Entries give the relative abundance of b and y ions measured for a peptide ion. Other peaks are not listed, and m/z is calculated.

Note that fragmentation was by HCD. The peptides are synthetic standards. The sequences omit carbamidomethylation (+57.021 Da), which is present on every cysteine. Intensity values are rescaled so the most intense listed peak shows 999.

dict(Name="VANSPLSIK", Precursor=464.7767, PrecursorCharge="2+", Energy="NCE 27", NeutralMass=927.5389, peak_list=[(147.113, 80, "y1+"), (171.113, 539, "b2+"), (260.197, 50, "y2+"), (279.186, 10, "y5++"), (285.156, 90, "b3+"), (347.229, 100, "y3+"), (372.188, 60, "b4+"), (379.724, 20, "y7++"), (415.243, 20, "y8++"), (460.313, 20, "y4+"), (557.366, 430, "y5+"), (644.398, 270, "y6+"), (758.441, 999, "y7+"), (829.478, 509, "y8+")])

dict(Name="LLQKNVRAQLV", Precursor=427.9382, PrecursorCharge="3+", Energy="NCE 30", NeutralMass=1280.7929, peak_list=[(118.086, 350, "y1+"), (227.175, 220, "b2+"), (231.170, 80, "y2+"), (355.234, 80, "b3+"), (426.774, 30, "b7++"), (462.293, 90, "b8++"), (464.290, 30, "y8++"), (483.329, 30, "b4+"), (526.322, 999, "b9++"), (582.864, 160, "b10++"), (586.367, 40, "y5+"), (799.478, 40, "y7+"), (923.578, 20, "b8+"), (927.573, 30, "y8+"), (1051.637, 90, "b9+")])

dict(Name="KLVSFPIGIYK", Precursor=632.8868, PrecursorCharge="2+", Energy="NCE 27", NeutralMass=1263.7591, peak_list=[(147.113, 100, "y1+"), (242.186, 190, "b2+"), (310.176, 280, "y2+"), (341.255, 200, "b3+"), (423.260, 20, "y3+"), (428.287, 60, "b4+"), (480.282, 90, "y4+"), (575.355, 130, "b5+"), (593.366, 20, "y5+"), (672.408, 30, "b6+"), (690.419, 430, "y6+"), (785.492, 30, "b7+"), (837.487, 190, "y7+"), (842.513, 70, "b8+"), (924.519, 649, "y8+"), (955.598, 250, "b9+"), (1023.587, 999, "y9+"), (1118.661, 110, "b10+"), (1136.671, 529, "y10+")])